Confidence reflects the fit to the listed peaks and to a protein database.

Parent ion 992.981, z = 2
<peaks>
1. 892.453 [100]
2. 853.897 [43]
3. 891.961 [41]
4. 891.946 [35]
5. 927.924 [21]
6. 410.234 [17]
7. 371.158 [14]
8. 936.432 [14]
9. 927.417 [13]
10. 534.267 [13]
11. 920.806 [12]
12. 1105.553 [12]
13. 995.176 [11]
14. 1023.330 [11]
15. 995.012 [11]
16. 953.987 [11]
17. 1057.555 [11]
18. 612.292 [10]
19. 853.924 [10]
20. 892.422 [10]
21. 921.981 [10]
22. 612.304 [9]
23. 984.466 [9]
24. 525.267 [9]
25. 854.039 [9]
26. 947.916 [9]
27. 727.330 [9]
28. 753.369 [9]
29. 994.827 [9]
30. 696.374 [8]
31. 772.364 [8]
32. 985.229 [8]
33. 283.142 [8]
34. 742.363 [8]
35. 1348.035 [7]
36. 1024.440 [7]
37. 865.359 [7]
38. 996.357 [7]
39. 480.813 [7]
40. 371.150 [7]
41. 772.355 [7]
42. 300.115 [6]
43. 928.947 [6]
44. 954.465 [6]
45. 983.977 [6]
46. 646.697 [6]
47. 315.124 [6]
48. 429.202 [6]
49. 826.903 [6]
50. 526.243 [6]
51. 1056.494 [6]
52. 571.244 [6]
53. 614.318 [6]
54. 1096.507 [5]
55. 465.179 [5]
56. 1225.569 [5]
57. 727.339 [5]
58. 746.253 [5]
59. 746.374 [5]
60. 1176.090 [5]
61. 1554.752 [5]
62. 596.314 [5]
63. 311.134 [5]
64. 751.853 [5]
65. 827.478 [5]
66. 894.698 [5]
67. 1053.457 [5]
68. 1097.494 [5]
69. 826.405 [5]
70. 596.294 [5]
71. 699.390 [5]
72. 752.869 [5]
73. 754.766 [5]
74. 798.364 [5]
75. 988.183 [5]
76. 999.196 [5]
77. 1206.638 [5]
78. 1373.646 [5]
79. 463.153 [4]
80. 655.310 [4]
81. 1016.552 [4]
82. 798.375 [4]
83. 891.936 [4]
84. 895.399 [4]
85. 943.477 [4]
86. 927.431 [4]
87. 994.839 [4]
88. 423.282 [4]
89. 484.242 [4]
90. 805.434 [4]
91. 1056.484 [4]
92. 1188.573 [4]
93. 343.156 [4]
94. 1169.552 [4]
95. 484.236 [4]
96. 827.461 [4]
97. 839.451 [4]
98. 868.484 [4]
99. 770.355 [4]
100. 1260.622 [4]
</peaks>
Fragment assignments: b3 (300.115), b4 (371.158), b5 (484.242), b6 (612.304), b7 (727.330), y13-H2O²⁺ (742.363), b15²⁺ (772.364), b8 (798.364), y6 (827.461), b16²⁺ (853.897), y16²⁺ (891.946), b17²⁺ (927.431), p-H2O²⁺ (983.977), p-NH3²⁺ (984.466), b11-H2O (1053.457), y12 (1373.646)
Proposed peptide: SDPALQDAGDTSKKEYFI (prob. 99%)
Calculated mass: 1983.9426 Da
Matched intensity: 20%
Backbone bonds with an ion: 11 of 17
From protein: Glycophorin-C (Gypc, Q78HU7)
Location: 78-95
Order not fixed by the main ion series: S1-D2, G9-S12, K13-E15

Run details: Species: Mus musculus. The sample: material: kidney; extract: endogenous peptide extract. Sample preparation did not include digestion with a protease. Data were collected on timsTOF HT.